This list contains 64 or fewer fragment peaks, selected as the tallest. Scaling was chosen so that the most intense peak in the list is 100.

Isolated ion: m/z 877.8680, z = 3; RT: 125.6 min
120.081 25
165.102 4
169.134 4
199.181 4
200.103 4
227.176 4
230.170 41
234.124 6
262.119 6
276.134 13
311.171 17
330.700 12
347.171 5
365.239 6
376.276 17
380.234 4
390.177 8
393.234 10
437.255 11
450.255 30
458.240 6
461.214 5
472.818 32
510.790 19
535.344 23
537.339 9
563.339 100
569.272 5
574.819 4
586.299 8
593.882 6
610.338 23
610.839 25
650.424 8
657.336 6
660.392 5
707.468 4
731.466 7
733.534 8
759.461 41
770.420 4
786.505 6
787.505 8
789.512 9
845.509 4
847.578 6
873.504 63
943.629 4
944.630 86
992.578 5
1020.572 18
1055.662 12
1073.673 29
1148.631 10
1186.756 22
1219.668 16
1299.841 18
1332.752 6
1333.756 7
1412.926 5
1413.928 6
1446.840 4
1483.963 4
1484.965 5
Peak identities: 376.276 -> y1+; 733.534 -> y2+; 847.578 -> y3+; 944.630 -> y4+; 472.818 -> y4++; 1073.673 -> y5+; 537.339 -> y5++; 1186.756 -> y6+; 593.882 -> y6++; 1299.841 -> y7+; 650.424 -> y7++; 1412.926 -> y8+; 1483.963 -> y9+; 393.234 -> b1+; 450.255 -> b2+; 563.339 -> b3+; 660.392 -> b4+; 759.461 -> b5+; 873.504 -> b6+; 1020.572 -> b7+; 1148.631 -> b8+; 1219.668 -> b9+; 1332.752 -> b10+; 1055.662 -> y5-H2O+; 365.239 -> a1+; 535.344 -> a3+; 731.466 -> a5+; 845.509 -> a6+; 992.578 -> a7+; 199.181 -> int(IL-CO); 200.103 -> int(QA); 227.176 -> int(IL); 234.124 -> int(NF-CO); 262.119 -> int(NF); 276.134 -> int(FQ); 311.171 -> int(PVN); 347.171 -> int(FQA); 390.177 -> int(NFQ); 458.240 -> int(PVNF); 461.214 -> int(NFQA); 586.299 -> int(PVNFQ); 657.336 -> int(PVNFQA); 120.081 -> imm. F; 230.170 -> cleaved tag; 1333.756 -> b10+ iso1; 1413.928 -> y8+ iso1; 1484.965 -> y9+ iso1
Proposed peptide: [TMT6plex]-YGLPVNFQAILIEPNK[TMT6plex]K[TMT6plex]
How sure: 0.99
Not ruled out: n/a
Mods: a TMT 6/10/11-plex tag on the N-terminus, a TMT 6/10/11-plex tag on K16 and a TMT 6/10/11-plex tag on K17 | Chemical formula: C116[13C]12H206N25[15N]3O30 | Cleavages seen: 16 of 16 | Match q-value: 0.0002 | From protein: V-type proton ATPase subunit C (Vha44, Q9V7N5) | Position in protein: 759-775 | Species: Drosophila melanogaster | Precursor neutral mass: 2630.582 Da | Order taken from the database: none

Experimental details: The sample was prepared from Drosophila melanogaster. Recorded for this sample: run type: fraction series; strain: w1118; material: thorax (skeletal muscle), male; mixed conditions: age 1 week and 8 weeks; fraction: 15. Protease for the digest: trypsin. For these measurements the instrument was Orbitrap Fusion and fragmentation was done by HCD.